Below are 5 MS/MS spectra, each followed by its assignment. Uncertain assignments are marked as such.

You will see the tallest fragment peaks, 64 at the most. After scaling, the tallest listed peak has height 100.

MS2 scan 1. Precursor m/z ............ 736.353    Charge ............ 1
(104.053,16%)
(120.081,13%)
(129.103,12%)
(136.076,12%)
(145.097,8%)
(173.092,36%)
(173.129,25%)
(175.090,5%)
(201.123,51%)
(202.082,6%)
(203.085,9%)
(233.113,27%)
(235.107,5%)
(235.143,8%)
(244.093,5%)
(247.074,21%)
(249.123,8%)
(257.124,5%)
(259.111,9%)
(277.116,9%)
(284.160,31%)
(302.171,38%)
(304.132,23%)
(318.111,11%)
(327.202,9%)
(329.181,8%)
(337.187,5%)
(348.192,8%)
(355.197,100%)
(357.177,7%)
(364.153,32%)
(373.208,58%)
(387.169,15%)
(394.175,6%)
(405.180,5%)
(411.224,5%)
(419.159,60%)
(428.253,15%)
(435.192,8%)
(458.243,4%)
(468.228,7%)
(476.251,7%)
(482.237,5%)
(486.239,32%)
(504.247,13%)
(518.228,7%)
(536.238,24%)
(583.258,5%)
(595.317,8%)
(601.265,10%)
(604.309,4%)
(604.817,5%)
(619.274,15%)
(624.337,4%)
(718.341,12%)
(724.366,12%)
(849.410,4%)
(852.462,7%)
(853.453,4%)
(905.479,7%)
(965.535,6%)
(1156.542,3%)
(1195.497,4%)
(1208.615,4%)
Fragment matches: imm. M (104.053); internal TA-28 (145.097); internal TA (173.092); a2 (173.129); internal AM-28 (175.090); b2 (201.123); internal AM (203.085); y2 (233.113); internal MD (247.074); b3 (302.171); internal TAM (304.132); internal AMD (318.111); b4-18 (355.197); y3 (364.153); b4 (373.208); internal TAMD (419.159); y4 (435.192); a5 (476.251); b5-18 (486.239); b5 (504.247); y5-18 (518.228); y5 (536.238); b6-18 (601.265); b6 (619.274); precursor-18 (718.341)
Potential peptides:
1. TVTAMDV, probability 0.95
Modified residues: none
Elemental formula: C30H53N7O12S

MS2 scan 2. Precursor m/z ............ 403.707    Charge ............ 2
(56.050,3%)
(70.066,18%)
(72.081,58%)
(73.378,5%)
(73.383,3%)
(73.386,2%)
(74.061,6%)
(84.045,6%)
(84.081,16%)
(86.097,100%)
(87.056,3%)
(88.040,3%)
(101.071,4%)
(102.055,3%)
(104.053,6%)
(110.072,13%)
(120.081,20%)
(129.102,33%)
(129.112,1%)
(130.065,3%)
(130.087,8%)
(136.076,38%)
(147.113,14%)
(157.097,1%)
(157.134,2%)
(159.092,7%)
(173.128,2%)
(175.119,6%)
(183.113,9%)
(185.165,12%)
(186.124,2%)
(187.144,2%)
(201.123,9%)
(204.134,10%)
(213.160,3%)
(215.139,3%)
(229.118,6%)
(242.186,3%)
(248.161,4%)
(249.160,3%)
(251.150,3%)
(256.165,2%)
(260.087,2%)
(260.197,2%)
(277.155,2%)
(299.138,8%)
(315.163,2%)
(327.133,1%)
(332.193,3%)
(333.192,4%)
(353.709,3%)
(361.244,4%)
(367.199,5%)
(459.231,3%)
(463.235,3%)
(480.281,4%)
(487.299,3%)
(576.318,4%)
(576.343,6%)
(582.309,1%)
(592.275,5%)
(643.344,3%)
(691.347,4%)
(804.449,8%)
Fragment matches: a1 (74.061); imm. E-18 (84.045); imm. K-17 (84.081); imm. L/I (86.097); imm. Q (101.071); imm. E (102.055); imm. M (104.053); y1-18 (129.102); y1-17 (130.087); y1 (147.113); y2-18 (186.124); a2 (187.144); y2 (204.134); b2 (215.139); y3-17 (315.163); y3 (332.193); y4 (463.235); y5 (592.275)
Potential peptides:
1. TIEMQGK, probability 0.90
Modified residues: none
Elemental formula: C33H59N9O12S
Protein's organism: Nematostella vectensis

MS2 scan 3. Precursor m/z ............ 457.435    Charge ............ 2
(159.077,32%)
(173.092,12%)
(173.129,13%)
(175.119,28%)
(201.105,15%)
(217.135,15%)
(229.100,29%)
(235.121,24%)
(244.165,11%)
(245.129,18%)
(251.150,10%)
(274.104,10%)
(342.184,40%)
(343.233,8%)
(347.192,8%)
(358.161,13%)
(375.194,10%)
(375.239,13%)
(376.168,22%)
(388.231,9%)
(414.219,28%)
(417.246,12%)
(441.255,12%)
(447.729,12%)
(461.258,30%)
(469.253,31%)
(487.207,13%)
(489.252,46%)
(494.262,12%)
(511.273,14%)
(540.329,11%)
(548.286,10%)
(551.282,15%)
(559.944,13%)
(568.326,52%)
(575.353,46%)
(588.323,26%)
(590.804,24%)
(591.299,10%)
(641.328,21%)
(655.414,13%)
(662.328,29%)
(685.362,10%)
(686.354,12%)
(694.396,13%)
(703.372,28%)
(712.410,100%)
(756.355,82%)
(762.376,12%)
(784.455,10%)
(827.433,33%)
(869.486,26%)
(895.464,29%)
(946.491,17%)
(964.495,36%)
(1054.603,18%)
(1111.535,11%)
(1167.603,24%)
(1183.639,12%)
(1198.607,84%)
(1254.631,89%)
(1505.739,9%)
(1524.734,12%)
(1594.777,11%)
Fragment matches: nothing assigned
Potential peptides: unknown

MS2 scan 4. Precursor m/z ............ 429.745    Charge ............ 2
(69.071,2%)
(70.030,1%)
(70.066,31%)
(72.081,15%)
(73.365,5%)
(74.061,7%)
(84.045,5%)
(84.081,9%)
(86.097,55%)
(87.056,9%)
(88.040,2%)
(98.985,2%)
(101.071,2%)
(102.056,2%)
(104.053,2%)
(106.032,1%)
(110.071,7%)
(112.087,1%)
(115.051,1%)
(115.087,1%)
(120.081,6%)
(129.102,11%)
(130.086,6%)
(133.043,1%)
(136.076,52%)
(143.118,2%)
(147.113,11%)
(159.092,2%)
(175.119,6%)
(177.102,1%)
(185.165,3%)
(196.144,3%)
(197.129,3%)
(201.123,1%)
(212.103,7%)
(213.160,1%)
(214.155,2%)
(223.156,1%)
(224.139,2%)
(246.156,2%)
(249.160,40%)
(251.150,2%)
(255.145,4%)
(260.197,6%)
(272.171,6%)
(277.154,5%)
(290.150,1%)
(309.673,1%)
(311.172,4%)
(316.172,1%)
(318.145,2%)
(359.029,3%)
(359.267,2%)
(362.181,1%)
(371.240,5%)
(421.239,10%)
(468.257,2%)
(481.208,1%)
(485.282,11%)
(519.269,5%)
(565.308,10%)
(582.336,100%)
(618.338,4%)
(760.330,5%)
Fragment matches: nothing assigned
Potential peptides: none found

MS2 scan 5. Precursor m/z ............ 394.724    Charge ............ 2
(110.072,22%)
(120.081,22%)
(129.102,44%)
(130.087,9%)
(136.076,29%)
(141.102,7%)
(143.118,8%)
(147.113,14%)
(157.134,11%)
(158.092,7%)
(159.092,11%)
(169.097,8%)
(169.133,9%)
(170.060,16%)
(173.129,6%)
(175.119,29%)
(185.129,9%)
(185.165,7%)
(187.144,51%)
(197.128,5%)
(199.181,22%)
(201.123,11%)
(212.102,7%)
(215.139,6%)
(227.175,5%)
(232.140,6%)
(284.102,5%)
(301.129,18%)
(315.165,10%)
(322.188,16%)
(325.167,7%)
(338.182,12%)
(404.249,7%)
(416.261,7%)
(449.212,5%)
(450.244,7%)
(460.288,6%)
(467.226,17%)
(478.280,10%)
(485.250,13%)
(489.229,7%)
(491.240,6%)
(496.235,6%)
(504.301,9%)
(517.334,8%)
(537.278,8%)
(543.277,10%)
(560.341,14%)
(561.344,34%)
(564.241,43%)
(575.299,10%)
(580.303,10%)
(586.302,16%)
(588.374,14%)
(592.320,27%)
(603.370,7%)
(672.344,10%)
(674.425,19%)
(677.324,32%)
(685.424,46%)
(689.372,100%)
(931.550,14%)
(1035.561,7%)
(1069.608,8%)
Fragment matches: imm. F (120.081); y1-17 (158.092); a2 (169.133); y1 (175.119); b2 (197.128); y2 (232.140); y4 (478.280); y5-17 (575.299); y5 (592.320); y6-17 (672.344); y6 (689.372)
Potential peptides:
1. VPNFVGR, probability 0.85
Modified residues: none
Elemental formula: C36H57N11O9
Protein's organism: Nematostella vectensis

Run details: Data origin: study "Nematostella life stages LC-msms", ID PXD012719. The specimen is from Nematostella vectensis. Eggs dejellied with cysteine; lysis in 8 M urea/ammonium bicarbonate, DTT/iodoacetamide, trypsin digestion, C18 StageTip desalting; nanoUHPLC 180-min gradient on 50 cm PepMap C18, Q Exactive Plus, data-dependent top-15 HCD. Digestion of the proteins employed trypsin. Fragment peaks have been charge-reduced to 1+ wherever their charge could be determined.